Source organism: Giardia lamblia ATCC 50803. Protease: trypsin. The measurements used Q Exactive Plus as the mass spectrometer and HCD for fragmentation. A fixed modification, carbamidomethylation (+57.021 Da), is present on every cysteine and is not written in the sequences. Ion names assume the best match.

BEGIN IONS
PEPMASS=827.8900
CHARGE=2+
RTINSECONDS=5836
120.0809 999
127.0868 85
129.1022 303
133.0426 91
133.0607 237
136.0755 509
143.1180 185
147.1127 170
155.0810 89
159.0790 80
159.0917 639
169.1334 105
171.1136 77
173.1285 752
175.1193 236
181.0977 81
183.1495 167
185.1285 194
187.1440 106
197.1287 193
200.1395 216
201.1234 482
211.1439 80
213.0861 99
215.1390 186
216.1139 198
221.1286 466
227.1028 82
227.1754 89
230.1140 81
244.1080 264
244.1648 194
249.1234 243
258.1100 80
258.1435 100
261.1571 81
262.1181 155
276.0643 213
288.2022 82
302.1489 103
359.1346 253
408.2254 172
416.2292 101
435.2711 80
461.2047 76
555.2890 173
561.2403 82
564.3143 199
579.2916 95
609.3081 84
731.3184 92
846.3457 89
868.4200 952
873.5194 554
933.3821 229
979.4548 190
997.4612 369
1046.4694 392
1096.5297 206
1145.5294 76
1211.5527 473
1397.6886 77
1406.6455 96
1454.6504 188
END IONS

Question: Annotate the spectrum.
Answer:
  120.0809 imm. F
  129.1022 y1-18
  143.1180 internal LG-28
  147.1127 y1
  159.0917 imm. W
  171.1136 internal LG
  173.1285 a2
  201.1234 b2
  216.1139 internal GW-28
  227.1028 internal EP
  244.1080 internal GW
  258.1435 b3
  261.1571 y2
  262.1181 internal FN
  359.1346 internal GWD
  408.2254 y3
  461.2047 internal PSEF
  555.2890 y4
  868.4200 y7
  979.4548 y8-18
  997.4612 y8
  1096.5297 y9
  1211.5527 y10
  1454.6504 y12

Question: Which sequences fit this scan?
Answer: SLGWDVEPSEFFNK - 99%

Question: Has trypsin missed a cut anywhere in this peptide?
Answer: It has none.

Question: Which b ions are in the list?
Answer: b2 and b3.